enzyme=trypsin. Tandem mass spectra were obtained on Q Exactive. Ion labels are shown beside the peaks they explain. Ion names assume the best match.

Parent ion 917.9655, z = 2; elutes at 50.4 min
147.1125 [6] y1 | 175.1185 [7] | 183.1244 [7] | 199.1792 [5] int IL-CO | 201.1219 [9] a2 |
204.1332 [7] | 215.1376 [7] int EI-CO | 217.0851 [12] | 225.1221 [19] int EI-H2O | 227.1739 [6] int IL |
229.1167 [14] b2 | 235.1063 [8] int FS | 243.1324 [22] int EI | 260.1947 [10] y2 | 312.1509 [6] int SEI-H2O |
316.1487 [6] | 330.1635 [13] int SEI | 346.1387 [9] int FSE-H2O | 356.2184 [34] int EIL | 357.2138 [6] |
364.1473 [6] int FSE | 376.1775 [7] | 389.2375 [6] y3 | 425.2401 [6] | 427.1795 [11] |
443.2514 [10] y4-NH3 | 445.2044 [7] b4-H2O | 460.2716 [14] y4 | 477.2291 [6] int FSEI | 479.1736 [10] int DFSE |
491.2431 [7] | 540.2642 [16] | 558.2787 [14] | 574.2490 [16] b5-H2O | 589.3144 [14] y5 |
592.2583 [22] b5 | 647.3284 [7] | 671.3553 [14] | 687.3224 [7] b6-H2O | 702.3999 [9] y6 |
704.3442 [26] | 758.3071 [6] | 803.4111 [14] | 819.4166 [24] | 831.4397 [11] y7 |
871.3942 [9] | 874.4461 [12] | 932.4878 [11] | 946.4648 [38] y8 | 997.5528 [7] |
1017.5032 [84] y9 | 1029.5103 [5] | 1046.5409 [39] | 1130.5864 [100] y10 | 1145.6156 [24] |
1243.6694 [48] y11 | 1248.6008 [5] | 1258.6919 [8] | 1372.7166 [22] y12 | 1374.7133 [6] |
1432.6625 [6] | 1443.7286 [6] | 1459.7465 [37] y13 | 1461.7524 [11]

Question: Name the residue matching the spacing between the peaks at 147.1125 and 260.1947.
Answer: The gap is 113.0822, which matches leucine or isoleucine (L/I), residue mass 113.0841.

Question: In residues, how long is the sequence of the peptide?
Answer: The peptide is 16 residues long.

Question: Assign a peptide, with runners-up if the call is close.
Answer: LDFSEILADEIEAELK - 0.99

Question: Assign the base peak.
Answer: The ion y10 accounts for m/z 1130.5864: the last 10 residues (LADEIEAELK), charge 1+.

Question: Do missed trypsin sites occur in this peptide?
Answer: Zero.

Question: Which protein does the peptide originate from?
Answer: Probable nucleolar protein 5-1 (NOP5-1, O04658), residues 218 to 233; it is shared, with other genes numbering 3.

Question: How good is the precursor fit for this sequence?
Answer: Since the calculated m/z is 917.9697, the error works out to -4.5 ppm.